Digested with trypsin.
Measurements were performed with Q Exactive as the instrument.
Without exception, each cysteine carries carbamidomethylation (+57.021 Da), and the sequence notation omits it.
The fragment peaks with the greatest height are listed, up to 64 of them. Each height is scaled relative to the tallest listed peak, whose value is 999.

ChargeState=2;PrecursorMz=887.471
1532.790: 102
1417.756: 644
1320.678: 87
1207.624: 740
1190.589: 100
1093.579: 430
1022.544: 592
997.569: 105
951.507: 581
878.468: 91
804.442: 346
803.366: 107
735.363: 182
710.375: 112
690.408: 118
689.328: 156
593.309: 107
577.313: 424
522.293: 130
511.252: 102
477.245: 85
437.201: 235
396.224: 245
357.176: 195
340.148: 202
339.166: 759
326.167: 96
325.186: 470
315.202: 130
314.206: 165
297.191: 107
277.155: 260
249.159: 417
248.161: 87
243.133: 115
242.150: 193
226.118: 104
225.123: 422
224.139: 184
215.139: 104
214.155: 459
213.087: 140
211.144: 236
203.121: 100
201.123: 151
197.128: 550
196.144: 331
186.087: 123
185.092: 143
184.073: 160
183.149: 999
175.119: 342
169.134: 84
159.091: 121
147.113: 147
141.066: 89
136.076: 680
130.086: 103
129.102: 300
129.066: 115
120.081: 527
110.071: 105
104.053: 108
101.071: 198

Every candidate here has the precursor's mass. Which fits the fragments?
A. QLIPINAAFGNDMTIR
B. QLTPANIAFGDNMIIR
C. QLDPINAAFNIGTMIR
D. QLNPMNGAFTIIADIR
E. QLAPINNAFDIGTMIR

C, sequence QLDPINAAFNIGTMIR. How many b and y ions match? 3 for A, 3 for B, 11 for C, 3 for D and 5 for E.

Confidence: firm
What each peak is:
* 175.119 = y1
* 577.313 = y5
* 804.442 = y7
* 951.507 = y8
* 1022.544 = y9
* 1093.579 = y10
* 1207.624 = y11
* 1417.756 = y13
* 1532.790 = y14
* 242.150 = b2
* 357.176 = b3
* 1190.589 = y11-NH3
* 224.139 = b2-H2O
* 225.123 = b2-NH3
* 339.166 = b3-H2O
* 340.148 = b3-NH3
* 437.201 = b4-NH3
* 735.363 = b7-NH3
* 101.071 = a1
* 214.155 = a2
* 878.468 = parent-H2O^2+
* 183.149 = int. PI-CO
* 185.092 = int. DP-CO
* 186.087 = int. NA
* 211.144 = int. PI
* 213.087 = int. DP
* 325.186 = int. PIN
* 396.224 = int. PINA
* 104.053 = imm. M
* 120.081 = imm. F